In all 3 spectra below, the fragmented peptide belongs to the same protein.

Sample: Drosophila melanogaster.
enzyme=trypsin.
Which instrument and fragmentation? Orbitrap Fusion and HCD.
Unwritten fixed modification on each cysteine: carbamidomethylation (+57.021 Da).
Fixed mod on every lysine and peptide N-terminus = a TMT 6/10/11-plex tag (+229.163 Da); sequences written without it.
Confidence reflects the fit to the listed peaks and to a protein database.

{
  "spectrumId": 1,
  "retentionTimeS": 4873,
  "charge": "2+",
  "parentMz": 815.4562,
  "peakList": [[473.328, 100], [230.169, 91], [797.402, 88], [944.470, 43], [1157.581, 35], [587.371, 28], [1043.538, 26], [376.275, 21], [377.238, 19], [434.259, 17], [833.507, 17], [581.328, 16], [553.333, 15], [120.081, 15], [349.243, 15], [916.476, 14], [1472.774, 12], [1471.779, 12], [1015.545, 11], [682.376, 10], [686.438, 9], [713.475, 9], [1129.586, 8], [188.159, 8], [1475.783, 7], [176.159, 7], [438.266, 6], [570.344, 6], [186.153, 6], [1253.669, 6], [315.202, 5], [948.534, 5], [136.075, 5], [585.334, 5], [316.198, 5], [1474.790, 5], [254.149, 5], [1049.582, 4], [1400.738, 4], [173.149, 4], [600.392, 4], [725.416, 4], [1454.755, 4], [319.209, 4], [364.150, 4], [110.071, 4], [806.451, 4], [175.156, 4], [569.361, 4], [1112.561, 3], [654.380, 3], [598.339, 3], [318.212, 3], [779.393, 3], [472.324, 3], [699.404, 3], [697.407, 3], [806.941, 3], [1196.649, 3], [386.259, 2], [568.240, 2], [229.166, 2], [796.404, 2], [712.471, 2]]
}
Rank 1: FGFTDFVNPK (very strong)
What each peak is: Imm-F = 120.081; whole tag = 230.169; a1 = 349.243; int(FTD) = 364.150; y1 = 376.275; b1 = 377.238; b2 = 434.259; y2 = 473.328; a3 = 553.333; y3-H2O = 569.361; y3-NH3 = 570.344; b3 = 581.328; y3 = 587.371; a4 = 654.380; b4 = 682.376; y4 = 686.438; b5-H2O = 779.393; b5 = 797.402; prec-H2O^2 = 806.451; prec-NH3^2 = 806.941; y5 = 833.507; a6 = 916.476; b6 = 944.470; y6 = 948.534; a7 = 1015.545; b7 = 1043.538; y7 = 1049.582; a8 = 1129.586; b8 = 1157.581; y8 = 1196.649; y9 = 1253.669

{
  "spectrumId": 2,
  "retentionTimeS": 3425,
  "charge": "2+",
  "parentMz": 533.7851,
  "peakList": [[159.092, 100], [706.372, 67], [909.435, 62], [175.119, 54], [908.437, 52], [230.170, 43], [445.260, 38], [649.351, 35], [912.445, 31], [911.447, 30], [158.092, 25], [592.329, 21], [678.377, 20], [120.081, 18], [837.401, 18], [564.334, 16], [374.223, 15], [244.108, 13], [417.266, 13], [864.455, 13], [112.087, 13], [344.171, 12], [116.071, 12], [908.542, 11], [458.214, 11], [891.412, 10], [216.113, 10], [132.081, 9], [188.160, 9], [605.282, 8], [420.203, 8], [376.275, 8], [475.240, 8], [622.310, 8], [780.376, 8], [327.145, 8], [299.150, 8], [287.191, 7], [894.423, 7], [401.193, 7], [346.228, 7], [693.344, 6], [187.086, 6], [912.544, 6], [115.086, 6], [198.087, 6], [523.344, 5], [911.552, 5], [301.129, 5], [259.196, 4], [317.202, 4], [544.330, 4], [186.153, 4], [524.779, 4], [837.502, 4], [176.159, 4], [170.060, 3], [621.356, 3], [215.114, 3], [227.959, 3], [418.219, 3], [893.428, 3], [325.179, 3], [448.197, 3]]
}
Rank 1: GSAFGGWR (very strong)
What each peak is: Imm-R-NH3 = 112.087; Imm-F = 120.081; y1-NH3 = 158.092; Imm-W = 159.092; y1 = 175.119; int(GW-CO) = 216.113; whole tag = 230.170; int(GW) = 244.108; a1 = 259.196; b1 = 287.191; int(GGW) = 301.129; y2-NH3 = 344.171; a2 = 346.228; b2 = 374.223; y3-NH3 = 401.193; a3 = 417.266; y3 = 418.219; b3 = 445.260; int(FGGW) = 448.197; y4-NH3 = 458.214; y4 = 475.240; prec-H2O^2 = 524.779; a4 = 564.334; b4 = 592.329; y5-NH3 = 605.282; a5 = 621.356; y5 = 622.310; b5 = 649.351; a6 = 678.377; y6 = 693.344; b6 = 706.372; y7 = 780.376

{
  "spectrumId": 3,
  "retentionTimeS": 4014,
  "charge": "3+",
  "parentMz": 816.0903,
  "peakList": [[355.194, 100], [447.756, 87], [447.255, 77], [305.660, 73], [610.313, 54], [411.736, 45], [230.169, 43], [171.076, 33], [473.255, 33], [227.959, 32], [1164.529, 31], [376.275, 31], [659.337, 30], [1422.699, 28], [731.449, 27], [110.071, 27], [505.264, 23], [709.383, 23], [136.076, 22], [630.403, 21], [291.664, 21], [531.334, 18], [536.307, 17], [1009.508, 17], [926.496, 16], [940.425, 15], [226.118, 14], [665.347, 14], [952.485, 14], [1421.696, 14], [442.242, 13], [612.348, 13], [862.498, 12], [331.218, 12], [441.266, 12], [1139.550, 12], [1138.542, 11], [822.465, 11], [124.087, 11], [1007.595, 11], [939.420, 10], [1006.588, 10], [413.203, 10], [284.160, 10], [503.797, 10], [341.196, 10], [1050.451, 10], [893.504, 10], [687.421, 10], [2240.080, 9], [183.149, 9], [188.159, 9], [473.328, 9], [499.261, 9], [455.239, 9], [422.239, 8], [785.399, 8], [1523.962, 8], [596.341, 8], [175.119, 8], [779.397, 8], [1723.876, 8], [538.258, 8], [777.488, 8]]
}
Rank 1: AGDHVIALYIPQCNECK (very strong)
What each peak is: Imm-H = 110.071; Imm-Y = 136.076; int(PQ) = 226.118; whole tag = 230.169; b4^2 = 305.660; b5^2 = 355.194; y1 = 376.275; b6^2 = 411.736; b7^2 = 447.255; b7^2 13C = 447.756; b3-H2O = 455.239; b3 = 473.255; b8^2 = 503.797; y2 = 536.307; b4 = 610.313; y3 = 665.347; b5 = 709.383; y4 = 779.397; b6 = 822.465; b7 = 893.504; y5 = 939.420; b8 = 1006.588; b8 13C = 1007.595; y6-NH3 = 1050.451; y7 = 1164.529

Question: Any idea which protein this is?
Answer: Alcohol dehydrogenase class-3 (Fdh, P46415).

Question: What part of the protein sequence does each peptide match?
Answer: AGDHVIALYIPQCNECK (88-104), FGFTDFVNPK (238-247), GSAFGGWR (321-328).

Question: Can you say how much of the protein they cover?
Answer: A total of 35 of 379 residues (9%).